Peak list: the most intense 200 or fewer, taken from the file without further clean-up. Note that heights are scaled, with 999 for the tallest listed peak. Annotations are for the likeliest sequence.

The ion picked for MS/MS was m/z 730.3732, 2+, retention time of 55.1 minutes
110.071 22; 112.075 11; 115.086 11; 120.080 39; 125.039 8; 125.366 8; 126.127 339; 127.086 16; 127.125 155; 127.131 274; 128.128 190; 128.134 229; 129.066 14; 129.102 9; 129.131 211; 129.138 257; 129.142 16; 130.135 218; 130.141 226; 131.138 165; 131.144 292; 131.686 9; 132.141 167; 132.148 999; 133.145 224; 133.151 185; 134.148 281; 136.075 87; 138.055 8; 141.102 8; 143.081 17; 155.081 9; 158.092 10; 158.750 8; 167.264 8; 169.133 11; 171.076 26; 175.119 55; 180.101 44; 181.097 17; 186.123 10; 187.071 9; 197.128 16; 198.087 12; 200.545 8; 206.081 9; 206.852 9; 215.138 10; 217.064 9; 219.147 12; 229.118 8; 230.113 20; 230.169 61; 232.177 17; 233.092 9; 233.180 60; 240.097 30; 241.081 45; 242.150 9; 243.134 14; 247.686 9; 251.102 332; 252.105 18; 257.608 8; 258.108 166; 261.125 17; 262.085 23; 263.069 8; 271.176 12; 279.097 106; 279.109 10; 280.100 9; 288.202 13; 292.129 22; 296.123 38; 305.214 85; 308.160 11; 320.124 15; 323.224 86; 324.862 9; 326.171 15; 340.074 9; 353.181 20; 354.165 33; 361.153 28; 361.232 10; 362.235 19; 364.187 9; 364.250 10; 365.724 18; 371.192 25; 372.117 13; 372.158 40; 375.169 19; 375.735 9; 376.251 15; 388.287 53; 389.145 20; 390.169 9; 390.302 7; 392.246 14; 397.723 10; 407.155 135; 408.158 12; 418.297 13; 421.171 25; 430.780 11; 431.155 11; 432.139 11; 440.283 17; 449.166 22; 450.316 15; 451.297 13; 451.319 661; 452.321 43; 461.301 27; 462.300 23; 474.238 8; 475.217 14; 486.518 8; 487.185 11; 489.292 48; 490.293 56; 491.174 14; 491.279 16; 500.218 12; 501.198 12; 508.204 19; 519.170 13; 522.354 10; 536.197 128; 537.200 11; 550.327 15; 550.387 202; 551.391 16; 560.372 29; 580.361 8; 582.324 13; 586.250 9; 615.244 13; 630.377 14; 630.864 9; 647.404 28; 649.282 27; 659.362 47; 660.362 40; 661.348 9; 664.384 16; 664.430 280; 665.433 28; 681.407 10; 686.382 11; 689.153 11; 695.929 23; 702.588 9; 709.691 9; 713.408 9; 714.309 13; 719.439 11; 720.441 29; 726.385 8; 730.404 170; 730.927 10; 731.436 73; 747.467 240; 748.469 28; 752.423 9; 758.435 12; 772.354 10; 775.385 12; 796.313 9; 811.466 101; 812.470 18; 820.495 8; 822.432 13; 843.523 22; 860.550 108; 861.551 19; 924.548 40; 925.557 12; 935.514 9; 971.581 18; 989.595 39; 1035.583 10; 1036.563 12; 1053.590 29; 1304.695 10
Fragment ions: tag reporter at 126.13; tag reporter at 127.13; tag reporter at 127.13; tag reporter at 128.13; tag reporter at 128.13; tag reporter at 129.13; tag reporter at 129.14; tag reporter at 129.14; tag reporter at 130.14; tag reporter at 130.14; tag reporter at 131.14; tag reporter at 131.14; tag reporter at 132.14; tag reporter at 132.15; tag reporter at 133.15; tag reporter at 133.15; tag reporter at 134.15; immonium Y at 136.08; int EL-CO at 215.14; int QE-CO at 230.11; int QE-H2O at 240.10; int EL at 243.13; a2 at 251.10; a2 iso1 at 252.11; int QE at 258.11; int LM(+15.99) at 261.13; int M(+15.99)N at 262.09; b2 at 279.10; b2 iso1 at 280.10; int YQ at 292.13; intact tag at 305.21; int QEL-H2O at 353.18; int M(+15.99)NV at 361.15; int QEL at 371.19; int ELM(+15.99)-H2O at 372.16; int LM(+15.99)N at 375.17; b3-H2O at 389.15; int ELM(+15.99) at 390.17; y4-NH3++ at 397.72; b3 at 407.16; b3 iso1 at 408.16; int YQE at 421.17; y1 at 451.32; y1 iso1 at 452.32; int LM(+15.99)NV at 474.24; a4 at 508.20; b4-NH3 at 519.17; b4 at 536.20; b4 iso1 at 537.20; y2 at 550.39; y2 iso1 at 551.39; y7-H2O++ at 582.32; y3-NH3 at 647.40; b5 at 649.28; y3 at 664.43; y3 iso1 at 665.43; y4-CH4SO at 747.47; y4-CH4SO iso1 at 748.47; b6 at 796.31; y4 at 811.47; y4 iso1 at 812.47; y5-CH4SO at 860.55; y5-CH4SO iso1 at 861.55; y5 at 924.55; y5 iso1 at 925.56; y6-CH4SO at 989.60; y6-H2O at 1035.58; y6-NH3 at 1036.56; y6 at 1053.59
Suggested sequence: DYQELM(+15.99)NVK(+304.21) (99%)
Molecular formula: C57[13C]7H103N13[15N]2O21S
Monoisotopic mass: 1458.7349 Da
Intensity explained: 78%
Bond coverage: 7 of 8
Order not fixed by the main ion series: D1-Y2

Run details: Sample organism: Homo sapiens. Proteolysis was carried out with trypsin. MS instrument: Orbitrap Exploris 480 | fragmentation: HCD.